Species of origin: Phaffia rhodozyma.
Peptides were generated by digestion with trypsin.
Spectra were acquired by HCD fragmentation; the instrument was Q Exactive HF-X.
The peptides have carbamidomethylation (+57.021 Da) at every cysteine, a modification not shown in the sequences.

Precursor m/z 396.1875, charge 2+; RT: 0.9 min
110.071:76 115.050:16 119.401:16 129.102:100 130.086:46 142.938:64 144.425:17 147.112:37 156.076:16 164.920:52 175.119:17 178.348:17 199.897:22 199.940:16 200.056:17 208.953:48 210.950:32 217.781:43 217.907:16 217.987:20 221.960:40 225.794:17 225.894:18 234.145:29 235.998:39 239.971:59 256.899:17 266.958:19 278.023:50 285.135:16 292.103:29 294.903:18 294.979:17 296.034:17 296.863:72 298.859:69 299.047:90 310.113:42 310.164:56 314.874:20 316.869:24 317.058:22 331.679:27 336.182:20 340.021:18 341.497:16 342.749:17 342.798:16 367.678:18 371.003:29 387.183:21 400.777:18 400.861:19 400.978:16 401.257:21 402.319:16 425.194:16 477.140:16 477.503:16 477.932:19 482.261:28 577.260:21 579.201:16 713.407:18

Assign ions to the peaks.
y1: 147.11
y2: 234.15
y4: 482.26
y5++: 310.16
y6++: 367.68
b3: 310.11
y1-H2O: 129.10
y1-NH3: 130.09
b3-H2O: 292.10
p-H2O++: 387.18
imm H: 110.07

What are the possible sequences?
GDHFTSK (prob. 0.98)

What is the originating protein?
Eukaryotic translation initiation factor 3 subunit G (TIF35, A0A0F7SGP7), residues 131 to 137.

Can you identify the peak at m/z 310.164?
What appears at m/z 310.164 is y5++, namely the last 5 residues (HFTSK), charge 2+.